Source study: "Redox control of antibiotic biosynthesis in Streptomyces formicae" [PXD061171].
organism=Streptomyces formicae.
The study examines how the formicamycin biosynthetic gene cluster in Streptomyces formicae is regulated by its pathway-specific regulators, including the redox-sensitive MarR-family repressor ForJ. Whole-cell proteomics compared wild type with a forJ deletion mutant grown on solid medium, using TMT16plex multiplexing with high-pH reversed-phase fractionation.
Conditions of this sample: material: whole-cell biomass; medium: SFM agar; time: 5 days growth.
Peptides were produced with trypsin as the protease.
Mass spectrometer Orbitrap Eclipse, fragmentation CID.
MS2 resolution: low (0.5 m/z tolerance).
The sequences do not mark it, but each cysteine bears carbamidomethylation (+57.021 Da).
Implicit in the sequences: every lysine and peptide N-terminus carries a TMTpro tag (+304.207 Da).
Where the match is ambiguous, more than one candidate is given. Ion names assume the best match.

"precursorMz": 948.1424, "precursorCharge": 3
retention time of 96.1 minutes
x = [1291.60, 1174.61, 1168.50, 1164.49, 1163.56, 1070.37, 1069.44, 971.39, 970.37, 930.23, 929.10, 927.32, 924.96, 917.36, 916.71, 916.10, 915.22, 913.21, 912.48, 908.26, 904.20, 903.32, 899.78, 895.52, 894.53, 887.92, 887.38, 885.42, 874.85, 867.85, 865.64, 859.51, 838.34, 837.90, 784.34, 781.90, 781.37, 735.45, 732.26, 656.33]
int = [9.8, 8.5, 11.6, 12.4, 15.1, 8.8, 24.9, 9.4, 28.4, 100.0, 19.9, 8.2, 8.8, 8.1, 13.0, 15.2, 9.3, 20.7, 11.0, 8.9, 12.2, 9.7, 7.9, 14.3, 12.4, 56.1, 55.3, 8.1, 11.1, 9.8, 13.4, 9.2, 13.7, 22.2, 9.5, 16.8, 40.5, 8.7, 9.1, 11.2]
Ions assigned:
656.33	y5
784.34	y6
970.37	y8
1069.44	y9
1168.50	y10
927.32	y16^2
781.37	b11^2
837.90	b12^2
887.92	b13^2
971.39	y8 13C
1070.37	y9 13C
Shortlist:
1. ITLEDLAEENELVVDAQCAYSR (90%)
Modifications: only the fixed ones | Monoisotopic mass: 2841.4027 Da | Precursor error: +0.9 ppm | Matched intensity: 33% | Bond coverage: 7 of 21 | Protein match: Aminopeptidase N (KY5_2765, A0A291Q8I6) | Position in protein: 90-111 | Species: Streptomyces formicae | Measured neutral mass: 2841.405 Da